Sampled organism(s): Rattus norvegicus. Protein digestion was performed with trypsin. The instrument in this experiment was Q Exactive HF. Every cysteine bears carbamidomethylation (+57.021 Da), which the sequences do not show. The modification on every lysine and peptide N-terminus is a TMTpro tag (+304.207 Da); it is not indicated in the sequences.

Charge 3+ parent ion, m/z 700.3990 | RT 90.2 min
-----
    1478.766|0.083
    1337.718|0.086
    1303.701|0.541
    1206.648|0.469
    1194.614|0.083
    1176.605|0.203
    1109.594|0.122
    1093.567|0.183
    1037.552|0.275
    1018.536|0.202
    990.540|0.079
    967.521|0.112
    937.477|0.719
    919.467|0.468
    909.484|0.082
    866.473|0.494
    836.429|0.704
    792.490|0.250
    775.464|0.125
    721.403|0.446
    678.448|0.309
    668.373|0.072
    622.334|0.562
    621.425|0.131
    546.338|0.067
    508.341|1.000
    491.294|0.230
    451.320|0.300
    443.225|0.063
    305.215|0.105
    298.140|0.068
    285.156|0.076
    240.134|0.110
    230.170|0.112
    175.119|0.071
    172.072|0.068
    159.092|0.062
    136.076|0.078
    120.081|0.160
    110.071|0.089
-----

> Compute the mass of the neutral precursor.
Mass (neutral) 2098.175 Da, computed as (m/z − 1.00728) × 3.

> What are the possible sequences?
WMVDTVGTLNGLGK
Est. probability: 0.99

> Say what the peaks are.
y2	508.341
b5	937.477
b4	836.429
b2	622.334
b5-H2O	919.467
b3	721.403
y4	678.448
y1	451.320
y5	792.490
b1	491.294
b8-H2O	1176.605
b6-H2O	1018.536
b7	1093.567
y3	621.425
y5-NH3	775.464
tag ion	305.215
b8	1194.614
b11	1478.766
a5	909.484
int(LNG)	285.156
int(NG)	172.072
W immonium	159.092

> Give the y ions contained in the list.
y1, y2, y3, y4 and y5.

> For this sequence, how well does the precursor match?
The theoretical m/z is 700.3987, which gives an error of +0.5 ppm.

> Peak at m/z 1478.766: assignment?
The signal at m/z 1478.766 corresponds to b11, namely the first 11 residues (WMVDTVGTLNG), charge 1+.

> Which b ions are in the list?
b1, b2, b3, b4, b5, b7, b8 and b11.